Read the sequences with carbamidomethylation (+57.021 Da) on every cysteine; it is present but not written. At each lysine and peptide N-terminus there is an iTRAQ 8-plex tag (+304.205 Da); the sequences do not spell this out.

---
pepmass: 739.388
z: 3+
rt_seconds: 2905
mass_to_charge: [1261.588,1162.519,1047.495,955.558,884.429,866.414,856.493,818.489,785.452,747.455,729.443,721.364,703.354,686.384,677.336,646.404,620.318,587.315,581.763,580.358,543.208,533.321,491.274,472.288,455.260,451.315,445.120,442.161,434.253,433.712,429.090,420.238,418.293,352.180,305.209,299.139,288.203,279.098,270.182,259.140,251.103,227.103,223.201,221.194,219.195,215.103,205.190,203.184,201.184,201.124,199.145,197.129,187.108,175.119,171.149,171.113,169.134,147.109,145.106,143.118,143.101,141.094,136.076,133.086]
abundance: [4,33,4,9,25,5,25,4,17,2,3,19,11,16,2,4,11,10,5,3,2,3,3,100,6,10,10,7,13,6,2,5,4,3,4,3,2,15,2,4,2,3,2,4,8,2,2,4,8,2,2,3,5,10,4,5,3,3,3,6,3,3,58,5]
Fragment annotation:
ion	m/z
Imm-Y	136.076
int. VA-CO	143.118
int. PV-CO	169.134
int. VA	171.113
int. VV-CO	171.149
y1	175.119
int. DV-CO	187.108
int. PV	197.129
int. VV	199.145
int. VT	201.124
int. DV	215.103
int. YD-CO	251.103
y2-NH3	259.140
int. VVA	270.182
int. YD	279.098
intact tag	305.209
y8-NH3++	420.238
b1	434.253
int. YYD	442.161
y4-NH3	455.260
y4	472.288
b2	491.274
int. TYYD	543.208
y5	587.315
b3	620.318
y6	686.384
b4-H2O	703.354
b4	721.364
y7	785.452
y8	856.493
b5-H2O	866.414
b5	884.429
y9	955.558
b6	1047.495
b7	1162.519
b8	1261.588
First choice: EGETYYDVVAVVDPVTR, probability 99%
Formula: C92[13C]7H154N23[15N]O33; Intensity explained: 80%; Cleavages seen: 14 of 16; Measured neutral mass: 2215.142 Da

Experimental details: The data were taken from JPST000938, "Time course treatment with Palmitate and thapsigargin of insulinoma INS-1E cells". The sample derives from Rattus rattus. Sample details: material: INS-1E insulinoma cells; strain: INS-1E. Proteins were cut into peptides with trypsin. The mass spectrometer used was LTQ Orbitrap Velos, with HCD as the fragmentation method.